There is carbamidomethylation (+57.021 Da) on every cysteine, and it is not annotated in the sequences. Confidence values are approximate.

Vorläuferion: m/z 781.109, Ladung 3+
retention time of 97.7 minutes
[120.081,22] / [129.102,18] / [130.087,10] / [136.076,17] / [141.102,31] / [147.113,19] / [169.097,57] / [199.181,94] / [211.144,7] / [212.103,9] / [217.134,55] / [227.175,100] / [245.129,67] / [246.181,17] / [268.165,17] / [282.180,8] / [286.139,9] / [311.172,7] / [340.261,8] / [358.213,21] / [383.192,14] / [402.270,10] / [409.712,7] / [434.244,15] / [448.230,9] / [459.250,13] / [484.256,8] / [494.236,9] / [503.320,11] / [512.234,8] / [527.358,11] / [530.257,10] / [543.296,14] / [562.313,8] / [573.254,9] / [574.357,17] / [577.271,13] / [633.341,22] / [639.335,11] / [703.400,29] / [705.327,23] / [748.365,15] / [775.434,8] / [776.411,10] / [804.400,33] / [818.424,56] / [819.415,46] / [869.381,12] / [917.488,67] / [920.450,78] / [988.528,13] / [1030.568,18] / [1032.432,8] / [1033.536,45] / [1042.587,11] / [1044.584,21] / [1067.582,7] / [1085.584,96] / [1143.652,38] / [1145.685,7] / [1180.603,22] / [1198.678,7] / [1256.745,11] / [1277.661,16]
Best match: LLLPNVHEQVIPAVN(deam)EATGVVK
How sure: almost certain
Modified residues: deamidation on N15 | Elemental formula: C106H177N27O32 | Explained intensity: 60% | Residues the ladder does not order: P4-Q9, G19-V20
Assigned peaks:
[120.081,22] none / [129.102,18] y1-H2O / [130.087,10] y1-NH3 / [136.076,17] none / [141.102,31] int PA-CO / [147.113,19] y1 / [169.097,57] int PA / [199.181,94] a2 / [211.144,7] int LP / [212.103,9] int PN / [217.134,55] none / [227.175,100] b2 / [245.129,67] none / [246.181,17] y2 / [268.165,17] int PAV / [282.180,8] int IPA / [286.139,9] int AVN(deam) / [311.172,7] int PNV / [340.261,8] b3 / [358.213,21] none / [383.192,14] int PAVN(deam) / [402.270,10] y4 / [409.712,7] y8++ / [434.244,15] none / [448.230,9] int PNVH / [459.250,13] y9++ / [484.256,8] none / [494.236,9] int VHEQ / [503.320,11] y5 / [512.234,8] int PAVN(deam)E / [527.358,11] none / [530.257,10] none / [543.296,14] y11++ / [562.313,8] none / [573.254,9] none / [574.357,17] y6 / [577.271,13] int PNVHE / [633.341,22] none / [639.335,11] none / [703.400,29] y7 / [705.327,23] int PNVHEQ / [748.365,15] none / [775.434,8] precursor-NH3+++ / [776.411,10] none / [804.400,33] none / [818.424,56] y8 / [819.415,46] none / [869.381,12] none / [917.488,67] y9 / [920.450,78] none / [988.528,13] y10 / [1030.568,18] none / [1032.432,8] none / [1033.536,45] none / [1042.587,11] none / [1044.584,21] b9 / [1067.582,7] y11-H2O / [1085.584,96] y11 / [1143.652,38] b10 / [1145.685,7] none / [1180.603,22] none / [1198.678,7] y12 / [1256.745,11] b11 / [1277.661,16] none

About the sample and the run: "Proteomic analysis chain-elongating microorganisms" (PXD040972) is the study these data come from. Cell pellets lysed by bead beating in TEAB/NaDOC/B-PER, TCA precipitation, reduction, alkylation, trypsin digestion, HLB SPE; nanoLC C18 (EASY-nLC 1200) with Q Exactive Plus Orbitrap, DDA top 10, label-free quantification. Proteins were subjected to digestion with trypsin. The experiment used HCD for fragmentation.